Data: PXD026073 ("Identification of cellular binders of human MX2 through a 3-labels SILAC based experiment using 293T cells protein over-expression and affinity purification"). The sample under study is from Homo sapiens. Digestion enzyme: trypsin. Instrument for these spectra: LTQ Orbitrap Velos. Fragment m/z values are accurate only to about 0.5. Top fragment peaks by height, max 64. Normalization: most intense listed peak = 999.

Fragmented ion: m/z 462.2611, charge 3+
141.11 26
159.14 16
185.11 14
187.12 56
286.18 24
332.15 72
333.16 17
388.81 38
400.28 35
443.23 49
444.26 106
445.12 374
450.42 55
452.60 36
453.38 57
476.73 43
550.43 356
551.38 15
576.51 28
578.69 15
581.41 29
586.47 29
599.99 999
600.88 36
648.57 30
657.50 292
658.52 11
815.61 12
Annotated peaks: 581.41: y5, 815.61: y7, 476.73: y8 2+, 550.43: y9 2+, 599.99: y10 2+, 657.50: y11 2+, 187.12: b2, 286.18: b3, 648.57: y11-H2O 2+
Candidate peptides:
  ADVFHAYLSLLK(+8.01) (0.99)
Modified residues: a heavy SILAC label on K12; Formula: C60[13C]6H101N13[15N]2O17; Precursor error: -2.0 ppm; Backbone bonds with an ion: 6 of 11; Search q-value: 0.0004; Source protein: Cullin-associated NEDD8-dissociated protein 1 (CAND1, Q86VP6); Location: 392-403; Precursor neutral mass: 1383.761 Da